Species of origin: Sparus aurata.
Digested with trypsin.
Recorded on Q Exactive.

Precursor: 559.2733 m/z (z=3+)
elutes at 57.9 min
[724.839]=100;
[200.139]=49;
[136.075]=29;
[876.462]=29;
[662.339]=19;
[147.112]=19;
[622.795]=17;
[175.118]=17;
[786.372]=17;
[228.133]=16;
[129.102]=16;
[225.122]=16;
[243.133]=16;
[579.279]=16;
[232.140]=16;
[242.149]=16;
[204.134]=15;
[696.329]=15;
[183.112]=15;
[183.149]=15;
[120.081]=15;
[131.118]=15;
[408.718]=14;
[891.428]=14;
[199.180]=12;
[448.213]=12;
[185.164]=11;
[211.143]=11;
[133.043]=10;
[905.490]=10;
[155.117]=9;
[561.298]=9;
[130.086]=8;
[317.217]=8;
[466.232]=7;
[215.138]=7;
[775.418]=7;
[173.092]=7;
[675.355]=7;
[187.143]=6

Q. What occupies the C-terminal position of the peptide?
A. Arginine [R].

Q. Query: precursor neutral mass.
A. By the relation M = (m/z − 1.00728) × 3, M is 1674.798 Da.

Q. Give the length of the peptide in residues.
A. 14 residues in total.

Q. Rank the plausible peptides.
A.
* NLGFSPEDREENIR | 99%

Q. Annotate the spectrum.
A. 120.08: imm. F, 175.12: y1, 200.14: a2, 228.13: b2, 408.72: y6^2, 466.23: y7^2, 579.28: y9^2, 622.80: y10^2, 696.33: y11^2, 724.84: y12^2